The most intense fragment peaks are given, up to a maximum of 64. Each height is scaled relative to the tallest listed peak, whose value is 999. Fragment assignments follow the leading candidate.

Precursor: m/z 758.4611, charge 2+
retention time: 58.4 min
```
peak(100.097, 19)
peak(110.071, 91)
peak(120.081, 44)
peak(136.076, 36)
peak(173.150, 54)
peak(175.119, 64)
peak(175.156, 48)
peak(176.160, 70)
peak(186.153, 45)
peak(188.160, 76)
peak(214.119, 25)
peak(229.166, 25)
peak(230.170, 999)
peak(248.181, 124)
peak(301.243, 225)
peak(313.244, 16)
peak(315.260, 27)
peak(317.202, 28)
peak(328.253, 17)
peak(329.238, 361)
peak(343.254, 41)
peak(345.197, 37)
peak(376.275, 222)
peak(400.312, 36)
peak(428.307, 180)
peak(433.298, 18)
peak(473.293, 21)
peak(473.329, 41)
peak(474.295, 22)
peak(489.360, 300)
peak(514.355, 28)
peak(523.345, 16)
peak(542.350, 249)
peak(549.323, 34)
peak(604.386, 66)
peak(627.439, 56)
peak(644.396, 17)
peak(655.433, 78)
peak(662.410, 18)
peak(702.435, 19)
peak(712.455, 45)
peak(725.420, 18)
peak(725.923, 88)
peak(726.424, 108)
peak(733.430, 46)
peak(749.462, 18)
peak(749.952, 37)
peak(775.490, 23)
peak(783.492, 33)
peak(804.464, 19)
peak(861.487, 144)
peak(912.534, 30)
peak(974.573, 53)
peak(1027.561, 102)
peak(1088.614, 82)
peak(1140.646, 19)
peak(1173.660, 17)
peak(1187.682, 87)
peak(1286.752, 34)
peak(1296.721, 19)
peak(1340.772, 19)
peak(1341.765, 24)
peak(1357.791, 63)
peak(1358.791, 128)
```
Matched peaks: 214.119 internal VN; 230.170 tag ion; 301.243 a1; 329.238 b1; 376.275 y1; 400.312 a2; 428.307 b2; 489.360 y2; 514.355 a3; 542.350 b3; 604.386 y3; 627.439 a4; 655.433 b4; 712.455 b5; 733.430 y4; 749.462 prec-18^2; 749.952 prec-17^2; 783.492 b6; 804.464 y5; 861.487 y6; 912.534 b7; 974.573 y7; 1027.561 b8; 1088.614 y8; 1140.646 b9; 1187.682 y9
Peptide matches:
1) (+229.16)-VVNIGAEDLK(+229.16) [99%]
Molecular formula: C62[13C]8H120N14[15N]2O20 | Monoisotopic mass: 1514.9074 Da | Precursor error: +0.2 ppm | Share of listed intensity explained: 69% | Backbone bonds with an ion: 9 of 9 | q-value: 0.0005 | Protein match: Lymphocyte cytosolic protein 1 (L-plastin) (LCP1, A0A669DPK6) | Position in protein: 204-213 | Taxon: Oreochromis niloticus | Measured neutral mass: 1514.908 Da

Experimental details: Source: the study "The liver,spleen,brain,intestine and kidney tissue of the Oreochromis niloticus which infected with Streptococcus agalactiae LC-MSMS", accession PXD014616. Sampled organism(s): Oreochromis niloticus niloticus. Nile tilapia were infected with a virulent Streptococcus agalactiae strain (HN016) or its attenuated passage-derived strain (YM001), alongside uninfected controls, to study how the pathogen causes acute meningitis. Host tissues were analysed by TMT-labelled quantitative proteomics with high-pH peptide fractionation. Peptides were generated by digestion with trypsin. Which instrument and fragmentation? Q Exactive and HCD.